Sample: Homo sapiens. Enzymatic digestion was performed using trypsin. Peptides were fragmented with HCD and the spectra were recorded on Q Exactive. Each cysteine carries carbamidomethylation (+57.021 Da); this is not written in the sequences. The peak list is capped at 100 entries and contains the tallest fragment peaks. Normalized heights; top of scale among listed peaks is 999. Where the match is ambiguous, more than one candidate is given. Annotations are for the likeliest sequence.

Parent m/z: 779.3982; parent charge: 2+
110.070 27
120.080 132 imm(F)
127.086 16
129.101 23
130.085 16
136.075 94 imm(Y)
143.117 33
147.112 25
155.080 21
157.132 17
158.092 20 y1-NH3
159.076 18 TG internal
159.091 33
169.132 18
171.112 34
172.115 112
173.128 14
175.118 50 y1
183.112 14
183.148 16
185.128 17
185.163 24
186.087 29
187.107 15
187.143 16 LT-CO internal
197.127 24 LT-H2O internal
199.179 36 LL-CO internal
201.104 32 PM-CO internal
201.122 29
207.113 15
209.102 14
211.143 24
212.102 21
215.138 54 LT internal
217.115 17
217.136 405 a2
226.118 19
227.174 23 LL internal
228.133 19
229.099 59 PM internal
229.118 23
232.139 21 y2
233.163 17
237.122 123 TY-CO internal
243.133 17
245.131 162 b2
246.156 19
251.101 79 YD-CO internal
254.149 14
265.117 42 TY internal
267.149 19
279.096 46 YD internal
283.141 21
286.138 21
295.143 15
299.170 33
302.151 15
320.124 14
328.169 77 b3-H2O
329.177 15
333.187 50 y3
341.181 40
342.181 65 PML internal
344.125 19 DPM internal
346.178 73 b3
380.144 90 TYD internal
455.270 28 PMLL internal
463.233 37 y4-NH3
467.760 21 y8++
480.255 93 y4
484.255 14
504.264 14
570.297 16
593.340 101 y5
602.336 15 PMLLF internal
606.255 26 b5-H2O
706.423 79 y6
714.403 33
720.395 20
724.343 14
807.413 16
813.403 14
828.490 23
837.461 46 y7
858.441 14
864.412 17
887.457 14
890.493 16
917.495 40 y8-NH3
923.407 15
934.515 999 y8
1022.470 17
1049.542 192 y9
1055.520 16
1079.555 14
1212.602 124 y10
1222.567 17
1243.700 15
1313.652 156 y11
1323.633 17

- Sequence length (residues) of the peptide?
  13 amino acid residues.

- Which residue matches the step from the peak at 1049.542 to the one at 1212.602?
  Delta = 163.060; match: tyrosine (Y) (residue mass 163.063).

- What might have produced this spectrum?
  {"MLTYDPMLLFTGR": "90%"}

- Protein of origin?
  All-trans-retinol dehydrogenase [NAD(+)] ADH7 (ADH7, P40394), residues 312 to 324.

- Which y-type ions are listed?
  y1, y2, y3, y4, y5, y6, y7, y8, y9, y10 and y11.